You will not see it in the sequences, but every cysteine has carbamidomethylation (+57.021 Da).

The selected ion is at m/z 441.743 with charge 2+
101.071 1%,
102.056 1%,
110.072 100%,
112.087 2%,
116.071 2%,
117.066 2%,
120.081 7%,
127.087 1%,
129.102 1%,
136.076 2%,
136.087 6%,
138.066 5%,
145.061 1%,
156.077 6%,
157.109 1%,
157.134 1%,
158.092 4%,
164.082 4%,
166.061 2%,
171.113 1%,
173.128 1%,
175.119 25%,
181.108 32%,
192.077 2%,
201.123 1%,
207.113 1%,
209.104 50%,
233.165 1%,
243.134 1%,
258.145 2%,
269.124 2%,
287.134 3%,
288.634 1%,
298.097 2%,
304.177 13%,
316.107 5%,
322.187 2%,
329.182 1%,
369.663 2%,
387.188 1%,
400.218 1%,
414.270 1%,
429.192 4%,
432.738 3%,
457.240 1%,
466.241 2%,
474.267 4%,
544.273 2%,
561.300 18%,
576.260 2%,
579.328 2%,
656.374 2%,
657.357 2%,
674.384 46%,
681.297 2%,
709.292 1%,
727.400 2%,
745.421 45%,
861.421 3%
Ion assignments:
m/z 175.119: y1+ +R
m/z 474.267: y4+ +GLE
m/z 561.300: y5+ +S
m/z 674.384: y6+ +L
m/z 745.421: y7+ +A
m/z 209.104: b2+ +HA
m/z 322.187: b3+ +L
m/z 466.241: b5+ +SG
m/z 579.328: b6+ +L
m/z 157.109: y1-H2O+
m/z 158.092: y1-NH3+
m/z 287.134: y2-NH3+
m/z 400.218: y3-NH3+
m/z 457.240: y4-NH3+
m/z 544.273: y5-NH3+
m/z 656.374: y6-H2O+
m/z 657.357: y6-NH3+
m/z 329.182: y6-NH3++
m/z 304.177: b3-H2O+
m/z 181.108: a2+
m/z 432.738: p-H2O++
m/z 117.066: internal SG-CO
m/z 145.061: internal SG
m/z 171.113: internal GL
m/z 173.128: internal LS-CO
m/z 201.123: internal LS
m/z 243.134: internal LE
m/z 258.145: internal LSG
m/z 387.188: internal SGLE
m/z 102.056: imm. E
m/z 110.072: imm. H
m/z 112.087: imm. R-NH3
First choice: HALSGLER (confidence 0.99)
Mods: none
Monoisotopic mass: 881.4719 Da
Explained intensity: 84%
Backbone bonds with an ion: 7 of 7
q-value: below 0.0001
Protein: Laminin subunit beta-2 (LAMB2, P55268)
Organism: Homo sapiens
Measured neutral mass: 881.471 Da

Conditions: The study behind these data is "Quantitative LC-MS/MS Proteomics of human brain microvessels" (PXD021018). The specimen is from Homo sapiens. Recorded for this sample: material: brain microvessels; extract: tryptic peptides (FASP). Protease: trypsin. Measured on Q Exactive HF (HCD).